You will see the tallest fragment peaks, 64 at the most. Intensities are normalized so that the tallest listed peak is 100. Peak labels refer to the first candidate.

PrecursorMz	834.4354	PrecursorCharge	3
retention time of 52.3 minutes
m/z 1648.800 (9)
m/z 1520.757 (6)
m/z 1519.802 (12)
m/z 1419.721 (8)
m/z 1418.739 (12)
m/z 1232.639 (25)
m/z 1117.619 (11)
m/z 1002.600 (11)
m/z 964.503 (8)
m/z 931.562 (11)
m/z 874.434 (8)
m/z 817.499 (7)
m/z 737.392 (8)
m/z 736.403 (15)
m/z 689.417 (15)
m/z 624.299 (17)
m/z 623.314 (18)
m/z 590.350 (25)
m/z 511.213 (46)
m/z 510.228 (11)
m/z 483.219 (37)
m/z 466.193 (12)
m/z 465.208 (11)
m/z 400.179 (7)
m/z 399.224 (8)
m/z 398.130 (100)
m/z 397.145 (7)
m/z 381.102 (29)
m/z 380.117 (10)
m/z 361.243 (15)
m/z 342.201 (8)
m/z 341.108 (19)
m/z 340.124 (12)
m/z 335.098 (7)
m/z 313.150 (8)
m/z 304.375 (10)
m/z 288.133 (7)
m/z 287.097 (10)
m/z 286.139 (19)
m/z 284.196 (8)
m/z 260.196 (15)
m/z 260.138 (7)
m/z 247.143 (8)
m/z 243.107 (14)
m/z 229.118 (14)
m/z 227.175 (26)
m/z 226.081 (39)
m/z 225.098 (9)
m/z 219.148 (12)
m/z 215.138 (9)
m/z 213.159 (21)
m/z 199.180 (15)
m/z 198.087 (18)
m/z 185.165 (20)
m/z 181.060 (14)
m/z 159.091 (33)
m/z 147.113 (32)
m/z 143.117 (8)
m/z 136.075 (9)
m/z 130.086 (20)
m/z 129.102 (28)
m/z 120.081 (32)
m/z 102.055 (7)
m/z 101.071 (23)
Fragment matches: 398.130 b4-NH3; 511.213 b5-NH3; 226.081 b2-NH3; 159.091 imm W; 147.113 y1; 129.102 y1-H2O; 227.175 internal-LI; 1232.639 y11; 590.350 y5; 101.071 a1; 213.159 internal-LV; 185.165 internal-LV-CO; 130.086 y1-NH3; 341.108 b3-NH3; 286.139 internal-DGL; 623.314 b6-H2O; 624.299 b6-NH3; 260.196 y2; 199.180 internal-LI-CO; 361.243 y3; 689.417 y6; 736.403 b7-H2O; 229.118 internal-VE; 243.107 b2; 1519.802 y13; 1418.739 y12; 340.124 b3-H2O; 510.228 b5-H2O; 1002.600 y9; 1117.619 y10; 931.562 y8; 287.097 internal-NDG; 1648.800 y14; 215.138 internal-TI; 225.098 b2-H2O; 964.503 b9-H2O; 874.434 y15++; 284.196 internal-GLI; 399.224 internal-DGLI; 737.392 b7-NH3; 342.201 internal-LVE; 288.133 internal-TW; 817.499 y7; 102.055 imm E; 260.138 internal-TW-CO; 400.179 internal-NDGL; 397.145 b4-H2O
Matches:
1) QNDGLILVETWDDANKVTQTIK, 0.99
Calculated monoisotopic mass: 2500.2809 Da; Precursor error: +1.4 ppm; Measured neutral mass: 2500.284 Da; Residues whose order the peaks leave open: Q1-N2, D3-L7, T18-Q19

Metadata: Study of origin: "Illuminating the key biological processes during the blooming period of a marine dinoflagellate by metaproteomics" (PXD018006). Organism of origin: Prorocentrum donghaiense. Recorded for this sample: material: cells (field phytoplankton); setting: coastal sea, dinoflagellate bloom area; extract: tryptic peptides, high-pH reversed-phase fraction. Digestion of the proteins employed trypsin. MS2 spectra: HCD, acquired on Q Exactive HF.